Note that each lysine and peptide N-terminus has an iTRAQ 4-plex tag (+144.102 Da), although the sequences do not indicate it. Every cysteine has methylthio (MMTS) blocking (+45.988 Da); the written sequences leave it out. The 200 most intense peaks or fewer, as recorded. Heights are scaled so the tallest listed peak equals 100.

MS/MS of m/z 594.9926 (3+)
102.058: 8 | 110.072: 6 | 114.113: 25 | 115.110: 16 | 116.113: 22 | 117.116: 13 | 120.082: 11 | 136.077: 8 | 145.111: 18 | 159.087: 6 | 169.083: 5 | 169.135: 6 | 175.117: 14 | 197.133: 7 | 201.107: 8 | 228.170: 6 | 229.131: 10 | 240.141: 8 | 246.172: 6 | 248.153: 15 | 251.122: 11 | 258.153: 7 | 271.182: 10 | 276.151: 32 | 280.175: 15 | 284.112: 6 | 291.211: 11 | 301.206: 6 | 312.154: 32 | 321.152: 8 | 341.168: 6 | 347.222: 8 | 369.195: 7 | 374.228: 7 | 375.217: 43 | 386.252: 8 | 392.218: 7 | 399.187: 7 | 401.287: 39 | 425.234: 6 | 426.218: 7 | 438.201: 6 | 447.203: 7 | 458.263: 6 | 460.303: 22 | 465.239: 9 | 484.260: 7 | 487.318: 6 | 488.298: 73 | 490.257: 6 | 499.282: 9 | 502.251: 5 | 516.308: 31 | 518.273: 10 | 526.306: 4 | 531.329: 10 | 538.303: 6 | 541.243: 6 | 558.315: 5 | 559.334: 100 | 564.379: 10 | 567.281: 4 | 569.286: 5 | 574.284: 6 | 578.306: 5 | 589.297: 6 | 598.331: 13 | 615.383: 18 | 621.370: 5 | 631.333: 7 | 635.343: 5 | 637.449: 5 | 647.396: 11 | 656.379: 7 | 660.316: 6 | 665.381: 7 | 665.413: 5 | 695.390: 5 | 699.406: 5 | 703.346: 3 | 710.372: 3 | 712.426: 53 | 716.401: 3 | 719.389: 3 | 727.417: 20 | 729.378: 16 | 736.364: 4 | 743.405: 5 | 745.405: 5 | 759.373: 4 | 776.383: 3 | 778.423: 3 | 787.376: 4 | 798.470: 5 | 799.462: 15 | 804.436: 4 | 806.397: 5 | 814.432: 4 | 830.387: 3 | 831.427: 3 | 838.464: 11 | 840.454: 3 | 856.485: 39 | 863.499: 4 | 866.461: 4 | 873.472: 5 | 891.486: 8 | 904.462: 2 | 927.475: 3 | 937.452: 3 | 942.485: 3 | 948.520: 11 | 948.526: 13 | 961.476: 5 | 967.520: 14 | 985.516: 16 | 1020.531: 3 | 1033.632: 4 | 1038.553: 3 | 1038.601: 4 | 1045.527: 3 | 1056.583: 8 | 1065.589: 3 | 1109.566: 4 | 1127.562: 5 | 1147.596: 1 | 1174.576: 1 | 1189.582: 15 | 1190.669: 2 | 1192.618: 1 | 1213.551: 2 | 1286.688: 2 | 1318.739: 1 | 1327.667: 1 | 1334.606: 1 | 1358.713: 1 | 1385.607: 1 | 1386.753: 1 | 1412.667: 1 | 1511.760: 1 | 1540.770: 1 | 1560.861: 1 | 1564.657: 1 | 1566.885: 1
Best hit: MVLAPAAEGSPVDIIR [confident, 99%]
Mods: only the fixed ones
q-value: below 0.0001
Order taken from the database: none
Peak labels: 114.113: reporter, 115.110: reporter, 116.113: reporter, 117.116: reporter, 175.117: y1, 248.153: a1, 276.151: b1, 312.154: int PVD, 347.222: a2, 375.217: b2, 399.187: int SPVD, 401.287: y3, 425.234: int PVDI, 460.303: a3, 484.260: y9-H2O++, 488.298: b3, 499.282: y4-NH3, 516.308: y4, 559.334: b4, 615.383: y5, 656.379: b5, 695.390: y6-NH3, 712.426: y6, 727.417: b6, 745.405: y15-H2O++, 798.470: b7, 799.462: y7, 838.464: y8-H2O, 856.485: y8, 967.520: y9-H2O, 985.516: y9, 1038.553: y10-H2O, 1056.583: y10, 1109.566: y11-H2O

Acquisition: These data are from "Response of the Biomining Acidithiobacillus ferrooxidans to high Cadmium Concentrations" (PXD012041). The sample analysed here came from Acidithiobacillus ferrooxidans ATCC 53993. Experimental condition: strain: ATCC 53993; material: cells; itraq mix: control (114), adapted to 100 mM CdSO4 (115), 60 min shock in 75 mM CdSO4 (116). The proteins were cleaved with trypsin. Instrument = TripleTOF 5600.